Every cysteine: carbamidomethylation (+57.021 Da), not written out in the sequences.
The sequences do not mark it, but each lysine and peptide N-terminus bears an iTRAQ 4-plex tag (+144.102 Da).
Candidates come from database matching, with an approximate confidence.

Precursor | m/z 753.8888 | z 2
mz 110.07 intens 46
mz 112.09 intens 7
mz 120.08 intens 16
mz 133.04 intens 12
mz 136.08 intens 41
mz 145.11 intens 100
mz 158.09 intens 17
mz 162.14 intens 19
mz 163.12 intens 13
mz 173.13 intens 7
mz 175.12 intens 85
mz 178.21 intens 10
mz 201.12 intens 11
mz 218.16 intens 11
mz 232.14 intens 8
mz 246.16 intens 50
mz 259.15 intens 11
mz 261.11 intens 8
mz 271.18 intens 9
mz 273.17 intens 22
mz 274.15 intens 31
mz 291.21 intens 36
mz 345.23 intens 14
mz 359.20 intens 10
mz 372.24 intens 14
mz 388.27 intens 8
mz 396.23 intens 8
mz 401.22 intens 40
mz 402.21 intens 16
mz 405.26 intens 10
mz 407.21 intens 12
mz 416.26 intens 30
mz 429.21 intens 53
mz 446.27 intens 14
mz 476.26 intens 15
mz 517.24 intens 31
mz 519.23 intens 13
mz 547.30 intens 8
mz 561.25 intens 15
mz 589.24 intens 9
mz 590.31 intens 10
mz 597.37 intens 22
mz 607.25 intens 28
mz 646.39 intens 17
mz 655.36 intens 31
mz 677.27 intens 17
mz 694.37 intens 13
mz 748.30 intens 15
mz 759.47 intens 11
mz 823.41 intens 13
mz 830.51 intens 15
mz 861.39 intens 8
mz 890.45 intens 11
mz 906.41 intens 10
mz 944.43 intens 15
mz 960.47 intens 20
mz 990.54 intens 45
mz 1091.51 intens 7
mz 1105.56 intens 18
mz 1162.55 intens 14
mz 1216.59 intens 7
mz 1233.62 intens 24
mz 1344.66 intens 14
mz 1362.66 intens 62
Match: EQDCALTVASLR, probability 99%
Modifications: only the fixed ones | Elemental formula: C59[13C]3H107N18[15N]O22S | Mass error: +0.0 ppm | Share of listed intensity explained: 42% | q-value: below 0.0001 | Protein match: Deubiquitinase OTUD6B (Otud6b, Q8K2H2) | Observed mass: 1505.763 Da
Ion assignments: 175.12: y1; 446.27: y4; 646.39: y6; 759.47: y7; 830.51: y8; 990.54: y9; 1105.56: y10; 1233.62: y11; 274.15: b1; 402.21: b2; 517.24: b3; 677.27: b4; 748.30: b5; 861.39: b6; 158.09: y1-NH3; 271.18: y2-NH3; 1216.59: y11-NH3; 944.43: b7-H2O; 246.16: a1; 112.09: R-NH3 immonium; 133.04: C(cam) immonium; 145.11: cleaved tag

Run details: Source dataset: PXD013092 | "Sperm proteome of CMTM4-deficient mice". Material from Mus musculus was analysed. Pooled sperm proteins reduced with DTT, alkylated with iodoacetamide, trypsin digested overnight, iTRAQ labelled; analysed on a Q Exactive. Recorded for this sample: material: sperm; itraq mix: Cmtm4 knockout and wild type. The proteins were cleaved with trypsin. What were the spectra measured on? Q Exactive.